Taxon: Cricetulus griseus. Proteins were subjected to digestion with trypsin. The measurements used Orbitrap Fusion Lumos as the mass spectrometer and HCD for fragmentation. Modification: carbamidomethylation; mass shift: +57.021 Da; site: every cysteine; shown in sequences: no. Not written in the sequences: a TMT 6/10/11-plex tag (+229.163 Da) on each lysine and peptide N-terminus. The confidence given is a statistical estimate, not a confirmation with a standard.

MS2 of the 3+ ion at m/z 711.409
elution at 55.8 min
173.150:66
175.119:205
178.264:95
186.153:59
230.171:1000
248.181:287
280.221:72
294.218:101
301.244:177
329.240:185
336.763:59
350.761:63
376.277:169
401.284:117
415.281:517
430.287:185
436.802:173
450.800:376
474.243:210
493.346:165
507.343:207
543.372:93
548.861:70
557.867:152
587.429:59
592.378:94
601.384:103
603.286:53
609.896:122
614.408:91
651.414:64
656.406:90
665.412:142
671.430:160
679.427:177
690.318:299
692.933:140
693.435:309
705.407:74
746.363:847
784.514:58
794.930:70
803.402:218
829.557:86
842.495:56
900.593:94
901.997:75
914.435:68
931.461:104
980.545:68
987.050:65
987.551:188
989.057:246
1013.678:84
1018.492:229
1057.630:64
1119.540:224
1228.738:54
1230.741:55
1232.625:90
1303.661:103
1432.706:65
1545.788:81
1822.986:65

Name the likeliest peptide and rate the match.
KLEALTSQLSEGNQR
Confidence in the match: 0.99
Other candidates: none found

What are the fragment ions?
175.119  y1
230.171  whole tag
294.218  b1++
350.761  b2++
415.281  b3++
450.800  b4++
474.243  y4
507.343  b5++
548.861  b6-H2O++
557.867  b6++
587.429  b1
592.378  b7-H2O++
601.384  b7++
603.286  y5
656.406  b8-H2O++
665.412  b8++
690.318  y6
705.407  precursor-H2O+++
803.402  y7
829.557  b3
900.593  b4
914.435  y8-NH3
931.461  y8
1013.678  b5
1018.492  y9
1119.540  y10
1232.625  y11
1303.661  y12
1432.706  y13
1545.788  y14
Probably mixed in: VTIAGLAGKDPVQCSR/3 at m/z 710.74, with b2 430.287, b3 543.372, b4 614.408, b5 671.430, y6 746.363, b6 784.514